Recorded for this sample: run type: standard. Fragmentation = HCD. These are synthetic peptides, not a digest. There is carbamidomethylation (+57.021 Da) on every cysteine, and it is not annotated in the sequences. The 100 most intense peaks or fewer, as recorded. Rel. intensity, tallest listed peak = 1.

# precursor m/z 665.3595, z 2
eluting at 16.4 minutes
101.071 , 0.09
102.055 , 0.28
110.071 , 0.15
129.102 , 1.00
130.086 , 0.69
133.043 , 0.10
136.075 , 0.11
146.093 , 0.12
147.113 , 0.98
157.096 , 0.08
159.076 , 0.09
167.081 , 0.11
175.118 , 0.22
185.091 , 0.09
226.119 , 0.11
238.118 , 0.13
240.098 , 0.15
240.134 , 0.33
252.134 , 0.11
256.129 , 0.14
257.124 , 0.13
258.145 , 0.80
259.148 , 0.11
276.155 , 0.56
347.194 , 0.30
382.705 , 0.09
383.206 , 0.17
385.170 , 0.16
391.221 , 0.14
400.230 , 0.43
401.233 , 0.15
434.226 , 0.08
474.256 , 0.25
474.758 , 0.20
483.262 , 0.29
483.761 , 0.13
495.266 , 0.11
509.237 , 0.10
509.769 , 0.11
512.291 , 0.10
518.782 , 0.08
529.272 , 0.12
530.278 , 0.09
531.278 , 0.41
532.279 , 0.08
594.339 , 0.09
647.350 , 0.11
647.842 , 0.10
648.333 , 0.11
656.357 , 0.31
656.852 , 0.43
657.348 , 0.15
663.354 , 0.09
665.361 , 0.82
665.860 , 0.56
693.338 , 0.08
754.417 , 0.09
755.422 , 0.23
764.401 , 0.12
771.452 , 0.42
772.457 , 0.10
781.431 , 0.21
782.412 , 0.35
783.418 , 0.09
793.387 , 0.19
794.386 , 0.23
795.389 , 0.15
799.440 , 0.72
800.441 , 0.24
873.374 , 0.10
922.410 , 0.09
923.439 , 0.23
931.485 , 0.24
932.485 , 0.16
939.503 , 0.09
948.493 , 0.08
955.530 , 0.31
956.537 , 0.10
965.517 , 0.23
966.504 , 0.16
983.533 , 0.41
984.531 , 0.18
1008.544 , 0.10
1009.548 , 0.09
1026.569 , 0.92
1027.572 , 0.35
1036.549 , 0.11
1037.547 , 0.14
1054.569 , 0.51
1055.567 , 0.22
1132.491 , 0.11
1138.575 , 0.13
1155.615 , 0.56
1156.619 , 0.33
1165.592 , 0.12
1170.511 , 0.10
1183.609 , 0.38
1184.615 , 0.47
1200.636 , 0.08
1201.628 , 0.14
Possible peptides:
- QQVRVSTPSAEK (almost certain)
PTMs: none
Elemental formula: C55H96N18O20
Mass error: -0.3 ppm
Backbone bonds with an ion: 7 of 11
Observed mass: 1328.704 Da
Order not shown by the fragments: V3-R4, V5-T7
Annotated peaks:
mz,ion
129.102,y1-H2O
147.113,y1
1026.569,a10
665.361,p^2
258.145,y2-H2O
799.440,b7
130.086,y1-NH3
276.155,y2
665.860,p^2 iso1
1155.615,a11
1054.569,b10
1184.615,y11-NH3
656.852,p-NH3^2
400.230,b7^2
771.452,a7
531.278,y5
983.533,b9
1183.609,b11
1027.572,a10 iso1
782.412,b7-NH3
1156.619,a11 iso1
656.357,p-H2O^2
955.530,a9
347.194,y3
483.262,b9-H2O^2
102.055,Imm-E
800.441,b7 iso1
965.517,b9-H2O
1055.567,b10 iso1
781.431,b7-H2O
984.531,b9 iso1
385.170,int PSAE
966.504,b9-NH3
240.098,b2-NH3
657.348,p-NH3^2 iso1
391.221,b7-H2O^2
256.129,int PSA
1037.547,b10-NH3
483.761,b9-H2O^2 iso1
257.124,b2
238.118,int PSA-H2O
1165.592,b11-H2O
167.081,int PS-H2O
259.148,y2-H2O iso1
1036.549,b10-H2O
495.266,b4-NH3
956.537,a9 iso1
772.457,a7 iso1
512.291,b4
783.418,b7-NH3 iso1
159.076,int SA
185.091,int PS
101.071,a1
594.339,b5-NH3
434.226,y4
157.096,int PS-CO
532.279,y5 iso1
518.782,b10-H2O^2